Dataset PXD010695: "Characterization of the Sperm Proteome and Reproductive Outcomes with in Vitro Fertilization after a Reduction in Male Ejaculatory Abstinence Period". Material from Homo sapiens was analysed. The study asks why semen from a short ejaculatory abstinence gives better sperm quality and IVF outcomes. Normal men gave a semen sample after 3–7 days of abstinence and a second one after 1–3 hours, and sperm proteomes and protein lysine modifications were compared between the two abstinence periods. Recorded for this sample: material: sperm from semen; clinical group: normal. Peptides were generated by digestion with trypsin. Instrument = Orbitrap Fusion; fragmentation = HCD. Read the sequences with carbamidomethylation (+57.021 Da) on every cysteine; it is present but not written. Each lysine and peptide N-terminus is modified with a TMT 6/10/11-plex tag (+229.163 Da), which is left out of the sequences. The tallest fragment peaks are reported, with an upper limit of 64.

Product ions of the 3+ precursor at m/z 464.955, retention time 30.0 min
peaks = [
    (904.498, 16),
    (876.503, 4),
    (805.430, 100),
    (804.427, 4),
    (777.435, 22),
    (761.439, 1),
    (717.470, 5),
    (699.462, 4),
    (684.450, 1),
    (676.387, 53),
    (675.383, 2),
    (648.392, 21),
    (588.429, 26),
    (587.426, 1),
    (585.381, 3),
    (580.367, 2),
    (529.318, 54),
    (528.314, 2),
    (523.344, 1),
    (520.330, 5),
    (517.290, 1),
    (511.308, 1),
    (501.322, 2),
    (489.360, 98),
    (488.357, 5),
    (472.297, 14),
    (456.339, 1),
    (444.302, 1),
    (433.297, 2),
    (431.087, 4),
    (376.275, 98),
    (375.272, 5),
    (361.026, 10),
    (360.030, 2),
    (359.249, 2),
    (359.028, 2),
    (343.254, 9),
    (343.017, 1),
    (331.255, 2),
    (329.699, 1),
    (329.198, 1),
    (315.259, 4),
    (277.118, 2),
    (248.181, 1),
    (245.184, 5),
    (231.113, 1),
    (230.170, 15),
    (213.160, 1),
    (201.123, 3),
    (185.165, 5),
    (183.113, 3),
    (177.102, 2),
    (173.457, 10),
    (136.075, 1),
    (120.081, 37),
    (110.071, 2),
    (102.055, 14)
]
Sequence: IEGFEVLK - 99%
PTMs: only the fixed ones
Cleavages seen: 7 of 7
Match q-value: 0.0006
Protein match: Protein phosphatase 1 regulatory subunit 7 (PPP1R7, Q15435)
Protein positions: 91-98
Taxon: Homo sapiens
Precursor neutral mass: 1391.843 Da
Assigned peaks: 376.275: y1; 489.360: y2; 245.184: y2^2+; 588.429: y3; 717.470: y4; 343.254: b1; 472.297: b2; 529.318: b3; 676.387: b4; 805.430: b5; 904.498: b6; 359.249: y1-NH3; 699.462: y4-H2O; 517.290: y7-NH3^2+; 511.308: b3-H2O; 315.259: a1; 444.302: a2; 501.322: a3; 648.392: a4; 777.435: a5; 876.503: a6; 185.165: int VL-CO; 213.160: int VL; 277.118: int FE; 102.055: E immonium; 120.081: F immonium; 230.170: whole tag